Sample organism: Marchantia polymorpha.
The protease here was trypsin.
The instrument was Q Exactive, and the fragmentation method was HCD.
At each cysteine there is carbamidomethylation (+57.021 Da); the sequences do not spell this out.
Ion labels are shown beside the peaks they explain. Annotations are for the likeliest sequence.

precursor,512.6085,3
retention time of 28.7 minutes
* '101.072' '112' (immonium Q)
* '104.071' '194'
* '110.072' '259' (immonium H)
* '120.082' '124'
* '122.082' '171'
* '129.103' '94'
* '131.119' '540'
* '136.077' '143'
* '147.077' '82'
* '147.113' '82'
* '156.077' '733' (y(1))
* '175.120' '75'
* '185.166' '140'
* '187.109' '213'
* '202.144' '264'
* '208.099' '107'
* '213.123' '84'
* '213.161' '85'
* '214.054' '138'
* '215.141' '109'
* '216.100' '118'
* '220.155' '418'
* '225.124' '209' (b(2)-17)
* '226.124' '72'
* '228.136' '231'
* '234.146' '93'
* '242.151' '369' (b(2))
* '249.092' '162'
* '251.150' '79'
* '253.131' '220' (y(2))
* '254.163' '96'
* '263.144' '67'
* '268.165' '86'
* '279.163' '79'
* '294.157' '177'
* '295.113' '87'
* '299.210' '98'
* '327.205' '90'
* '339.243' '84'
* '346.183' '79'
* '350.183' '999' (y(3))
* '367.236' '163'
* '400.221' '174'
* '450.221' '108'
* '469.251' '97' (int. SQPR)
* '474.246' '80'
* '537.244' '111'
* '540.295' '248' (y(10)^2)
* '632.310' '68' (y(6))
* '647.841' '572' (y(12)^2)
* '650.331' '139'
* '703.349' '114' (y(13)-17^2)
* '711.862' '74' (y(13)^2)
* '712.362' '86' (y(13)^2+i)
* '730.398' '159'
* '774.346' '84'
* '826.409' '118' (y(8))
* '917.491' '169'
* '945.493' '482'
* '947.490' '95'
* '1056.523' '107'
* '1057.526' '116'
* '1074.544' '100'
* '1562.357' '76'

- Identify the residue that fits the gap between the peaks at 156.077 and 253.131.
  The gap is 97.054, which matches proline (P), residue mass 97.053.

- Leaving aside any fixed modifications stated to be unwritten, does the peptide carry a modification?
  No reportable modification.

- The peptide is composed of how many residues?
  The peptide has 14 residues.

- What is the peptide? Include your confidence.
  #1 LQSQPRPPPGQPPH - very high, 99%

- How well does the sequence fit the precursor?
  With a calculated m/z of 512.6074, the error comes to +2.1 ppm.

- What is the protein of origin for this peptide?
  Mitochondrial carnitine/acylcarnitine carrier-like protein (Mp_7g16920, A0AAF6C0K1), residues 32 to 45 (shared; other genes: 1).